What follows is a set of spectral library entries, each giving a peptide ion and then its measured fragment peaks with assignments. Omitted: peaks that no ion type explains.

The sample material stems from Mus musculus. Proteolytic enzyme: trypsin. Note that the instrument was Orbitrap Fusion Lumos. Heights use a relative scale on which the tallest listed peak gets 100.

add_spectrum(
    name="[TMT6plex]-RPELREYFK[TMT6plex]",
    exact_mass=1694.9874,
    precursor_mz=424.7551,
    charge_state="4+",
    Mz=[120.081,136.076,193.640,227.103,230.171,294.523,306.688,376.276,386.272,432.767,497.288,523.345,542.822,578.820,595.341,655.870,686.408,815.450,993.567],
    RelativeIntensity=[92,100,14,6,69,8,18,89,4,34,41,35,9,14,12,12,9,6,5],
    annotation=["imm F","imm Y","b(1)^2","int. PE","cleaved tag","b(5)^3","b(3)^2","y(1)","b(1)","b(5)-NH3^2","b(6)-NH3^2","y(2)","y(6)^2","b(7)-NH3^2","b(3)-NH3","y(8)^2","y(3)","y(4)","b(6)-NH3"]
)
ID confidence: very high, 99%

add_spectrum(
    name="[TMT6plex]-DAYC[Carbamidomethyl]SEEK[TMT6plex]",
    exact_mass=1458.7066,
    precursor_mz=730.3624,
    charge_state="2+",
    Mz=[133.043,136.076,230.170,345.198,376.276,388.240,416.235,487.308,505.319,506.157,551.303,579.298,616.350,634.361,703.382,711.334,721.355,721.394,739.329,798.366,808.351,826.361,864.401,881.424,927.408,937.393,955.403,1044.487,1056.450,1084.445,1115.523],
    RelativeIntensity=[2,4,100,67,38,27,47,3,25,2,20,30,4,11,2,18,3,23,21,7,2,12,3,21,8,4,21,11,6,12,20],
    annotation=["imm C(cam)","imm Y","cleaved tag","b(1)","y(1)","a(2)","b(2)","y(2)-H2O","y(2)","int. C[Carbamidomethyl]SEE","a(3)","b(3)","y(3)-H2O","y(3)","y(4)-H2O","a(4)","precursor-H2O^2","y(4)","b(4)","a(5)","b(5)-H2O","b(5)","y(5)-NH3","y(5)","a(6)","b(6)-H2O","b(6)","y(6)","a(7)","b(7)","y(7)"]
)
ID confidence: very high, 99%

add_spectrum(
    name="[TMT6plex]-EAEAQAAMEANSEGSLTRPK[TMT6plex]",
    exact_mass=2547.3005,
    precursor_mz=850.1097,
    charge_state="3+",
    Mz=[200.103,201.087,230.171,261.091,271.141,331.219,332.128,359.214,376.276,402.256,430.250,473.329,494.312,531.299,559.294,612.404,630.331,659.372,694.889,713.453,730.394,758.390,824.932,826.540,829.427,860.451,895.969,900.464,930.595,970.592,987.616,1031.505,1116.660,1160.546,1203.691,1300.709,1317.734,1371.746,1388.771,1517.813,1648.857,1719.895,1790.935],
    RelativeIntensity=[16,16,100,14,12,27,10,39,18,13,27,78,28,18,83,14,57,8,13,14,13,86,9,7,60,7,10,67,7,13,39,14,17,14,24,7,25,8,26,13,15,11,8],
    annotation=["int. AQ","int. AE","cleaved tag","int. ME","int. AQA","a(1)","int. AME","b(1)","y(1)","a(2)","b(2)","y(2)","y(7)^2","a(3)","b(3)","y(3)-NH3","b(4)","y(10)^2","y(11)^2","y(4)-NH3","a(5)","b(5)","y(13)^2","y(5)-NH3","b(6)","y(14)^2","y(15)^2","b(7)","y(6)","y(7)-NH3","y(7)","b(8)","y(8)","b(9)","y(9)","y(10)-NH3","y(10)","y(11)-NH3","y(11)","y(12)","y(13)","y(14)","y(15)"]
)
ID confidence: very high, 99%

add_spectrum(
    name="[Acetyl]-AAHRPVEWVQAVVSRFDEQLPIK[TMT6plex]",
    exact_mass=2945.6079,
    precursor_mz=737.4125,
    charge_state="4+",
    Mz=[120.081,159.092,197.129,228.135,230.171,293.711,299.172,322.151,376.277,402.212,461.227,478.254,489.361,495.252,544.786,586.414,608.816,674.375,699.495,775.418,780.953,803.417,830.487,866.004,930.034,930.534,961.496,989.496,996.014,1060.567,1088.564],
    RelativeIntensity=[20,58,7,7,78,11,8,8,100,26,8,19,33,23,11,100,13,9,9,26,11,62,10,17,12,17,17,29,11,23,13],
    annotation=["imm F","imm W","int. PV","int. VQ","cleaved tag","y(3)^2","int. VQA","b(3)","y(1)","b(7)^2","b(4)-NH3","b(4)","y(2)","b(8)^2","b(9)^2","y(3)","b(10)^2","b(6)","y(4)","a(7)","y(11)^2","b(7)","y(12)^2","y(13)^2","y(14)^2","y(14)^2 isotope","a(8)","b(8)","b(17)^2","a(9)","b(9)"]
)
ID confidence: very high, 99%

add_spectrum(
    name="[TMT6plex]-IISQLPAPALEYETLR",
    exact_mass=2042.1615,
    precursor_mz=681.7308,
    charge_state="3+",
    Mz=[136.076,141.103,157.134,158.093,169.098,175.119,183.150,185.129,211.145,215.139,230.171,243.134,266.150,282.182,288.204,293.114,315.260,343.255,389.252,411.225,428.344,456.339,518.294,525.361,543.372,546.292,643.435,653.420,671.430,756.519,784.514,810.401,923.484,952.605,994.521,1091.574,1162.611,1163.614,1259.665,1260.668],
    RelativeIntensity=[11,42,4,6,54,24,6,4,5,6,51,7,4,11,5,7,16,43,11,9,5,35,6,24,36,5,25,25,100,9,44,23,25,6,22,39,7,7,17,20],
    annotation=["imm Y","int. PA-CO","int. AL-CO","y(1)-NH3","int. PA","y(1)","int. LP-CO","int. AL","int. LP","int. TL","cleaved tag","int. LE","int. PAP","int. LPA","y(2)","int. EY","a(1)","b(1)","y(3)","int. PALE","a(2)","b(2)","y(4)","b(3)-H2O","b(3)","y(9)^2","a(4)","b(4)-H2O","b(4)","a(5)","b(5)","y(6)","y(7)","b(7)","y(8)","y(9)","y(10)","y(10) isotope","y(11)","y(11) isotope"]
)
ID confidence: very high, 99%